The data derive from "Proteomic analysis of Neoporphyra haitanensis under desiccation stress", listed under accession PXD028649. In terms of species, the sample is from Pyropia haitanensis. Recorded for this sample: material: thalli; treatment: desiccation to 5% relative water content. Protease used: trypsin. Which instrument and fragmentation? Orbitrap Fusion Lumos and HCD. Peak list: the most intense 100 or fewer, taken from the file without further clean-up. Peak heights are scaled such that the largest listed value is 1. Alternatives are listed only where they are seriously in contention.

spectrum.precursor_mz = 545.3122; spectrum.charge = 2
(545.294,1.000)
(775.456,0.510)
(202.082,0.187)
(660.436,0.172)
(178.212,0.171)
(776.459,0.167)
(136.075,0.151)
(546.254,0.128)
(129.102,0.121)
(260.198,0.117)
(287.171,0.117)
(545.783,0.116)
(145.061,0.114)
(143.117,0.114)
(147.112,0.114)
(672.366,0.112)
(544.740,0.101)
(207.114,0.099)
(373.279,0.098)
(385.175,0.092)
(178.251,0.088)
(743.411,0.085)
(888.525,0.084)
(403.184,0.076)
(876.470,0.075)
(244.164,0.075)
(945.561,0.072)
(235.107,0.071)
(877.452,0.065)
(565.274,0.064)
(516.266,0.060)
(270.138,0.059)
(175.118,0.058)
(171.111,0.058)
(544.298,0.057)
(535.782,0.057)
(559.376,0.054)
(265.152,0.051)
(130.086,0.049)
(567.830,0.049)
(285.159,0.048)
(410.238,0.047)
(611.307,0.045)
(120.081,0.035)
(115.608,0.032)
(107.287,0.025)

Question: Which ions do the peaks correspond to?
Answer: 147.112: y(1) +K | 260.198: y(2) +L | 373.279: y(3) +I | 559.376: y(5) +SV | 660.436: y(6) +T | 775.456: y(7) +D | 888.525: y(8) +L | 945.561: y(9) +G | 145.061: b(2) +SG | 202.082: b(3) +G | 129.102: y(1)-H2O | 130.086: y(1)-NH3 | 143.117: internal GL-CO | 171.111: internal GL | 403.184: internal DTSV | 776.459: y(7) iso1

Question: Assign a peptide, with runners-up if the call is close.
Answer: {"SGGLDTSVILK": "99%"}